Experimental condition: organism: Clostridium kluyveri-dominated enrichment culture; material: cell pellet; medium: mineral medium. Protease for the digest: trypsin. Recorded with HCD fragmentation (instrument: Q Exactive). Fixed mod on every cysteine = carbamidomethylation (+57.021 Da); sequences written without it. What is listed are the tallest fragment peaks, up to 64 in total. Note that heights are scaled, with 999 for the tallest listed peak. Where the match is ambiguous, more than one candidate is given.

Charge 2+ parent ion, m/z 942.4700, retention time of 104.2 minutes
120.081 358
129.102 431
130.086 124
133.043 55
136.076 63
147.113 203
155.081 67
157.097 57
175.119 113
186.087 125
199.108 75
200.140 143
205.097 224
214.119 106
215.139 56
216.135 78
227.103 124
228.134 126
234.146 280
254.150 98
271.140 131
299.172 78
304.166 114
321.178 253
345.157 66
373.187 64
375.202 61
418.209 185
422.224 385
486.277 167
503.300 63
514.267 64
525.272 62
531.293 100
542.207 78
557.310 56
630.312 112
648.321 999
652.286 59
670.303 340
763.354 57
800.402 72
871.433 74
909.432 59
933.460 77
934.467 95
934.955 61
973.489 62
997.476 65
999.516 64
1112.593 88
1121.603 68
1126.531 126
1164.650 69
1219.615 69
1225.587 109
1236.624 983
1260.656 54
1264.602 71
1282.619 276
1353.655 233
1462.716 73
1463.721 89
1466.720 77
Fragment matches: y1 +K 147.11 | y2 +S 234.15 | y3 +S 321.18 | y4 +T 422.22 | y6 +PE 648.32 | y7 +D 763.35 | y10 +E[Cation:Na]IV 1126.53 | y11 +V 1225.59 | y12 +G 1282.62 | y13 +A 1353.66 | b2 +FG 205.10 | b3 +V 304.17 | b4 +N 418.21 | b5 +L 531.29 | b11 1121.60 | b12 +D 1236.62 | b14 +PE 1462.72 | y1-18 129.10 | y1-17 130.09 | y2-18 216.14 | y6-18 630.31 | y12-18 1264.60 | b5-17 514.27 | a5 503.30 | precursor-18^2 933.46 | int(GV) 157.10 | int(PE-28) 199.11 | int(NL-28) 200.14 | int(VN) 214.12 | int(PE) 227.10 | int(NL) 228.13 | int(GVN) 271.14 | int(NLA) 299.17 | immonium F 120.08 | b14 isotope 1463.72
Match: FGVNLAGVEIVDPETSSK and a sodium ion in place of a proton (+21.982 Da), position not fixed by the fragments
Confidence: probable
Measured neutral mass: 1882.925 Da